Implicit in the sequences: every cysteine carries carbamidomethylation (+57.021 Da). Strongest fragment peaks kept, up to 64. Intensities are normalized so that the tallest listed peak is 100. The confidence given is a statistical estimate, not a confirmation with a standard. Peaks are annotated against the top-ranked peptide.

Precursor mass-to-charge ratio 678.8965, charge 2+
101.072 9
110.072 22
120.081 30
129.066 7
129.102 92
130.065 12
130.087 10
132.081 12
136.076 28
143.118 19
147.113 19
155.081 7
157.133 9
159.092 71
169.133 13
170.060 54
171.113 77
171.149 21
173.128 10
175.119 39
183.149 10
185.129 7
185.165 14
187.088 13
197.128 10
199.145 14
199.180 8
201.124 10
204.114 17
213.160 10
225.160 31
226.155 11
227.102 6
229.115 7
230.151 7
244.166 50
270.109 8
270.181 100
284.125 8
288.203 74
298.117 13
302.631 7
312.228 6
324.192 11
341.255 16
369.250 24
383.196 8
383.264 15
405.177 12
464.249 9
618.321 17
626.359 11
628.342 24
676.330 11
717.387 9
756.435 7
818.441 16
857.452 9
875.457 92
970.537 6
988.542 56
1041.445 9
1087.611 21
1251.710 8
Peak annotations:
* 175.119 = y1
* 288.203 = y2
* 618.321 = y5
* 717.387 = y6
* 818.441 = y7
* 875.457 = y8
* 988.542 = y9
* 1087.611 = y10
* 171.113 = b2
* 270.181 = b3
* 369.250 = b4
* 857.452 = y8-H2O
* 970.537 = y9-H2O
* 143.118 = a2
* 341.255 = a4
* 171.149 = int VV-CO
* 173.128 = int TV-CO
* 185.165 = int VI-CO
* 199.145 = int VV
* 201.124 = int TV
* 213.160 = int VI
* 312.228 = int VVI
* 383.264 = int AVVI
ID: VAVVIGTVTNDIR (prob. 99%)
PTMs: none
Calculated monoisotopic mass: 1355.7773 Da
Bonds covered: 9 of 12
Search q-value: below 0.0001
Protein: 60S ribosomal protein L18 (EmuJ_001047000, A0A068YKG2)
Location: 79-91
Species: Echinococcus multilocularis

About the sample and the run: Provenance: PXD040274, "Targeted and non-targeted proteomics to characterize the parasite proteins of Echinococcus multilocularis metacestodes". Sample: Echinococcus multilocularis. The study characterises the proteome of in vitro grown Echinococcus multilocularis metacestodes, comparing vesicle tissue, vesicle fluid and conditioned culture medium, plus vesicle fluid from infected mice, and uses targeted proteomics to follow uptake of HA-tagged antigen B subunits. Sample conditions: material: metacestode vesicle tissue; method: nanoLC C18, Q Exactive, data-dependent label-free. Enzymatic digestion was performed using trypsin. The data were collected using HCD fragmentation.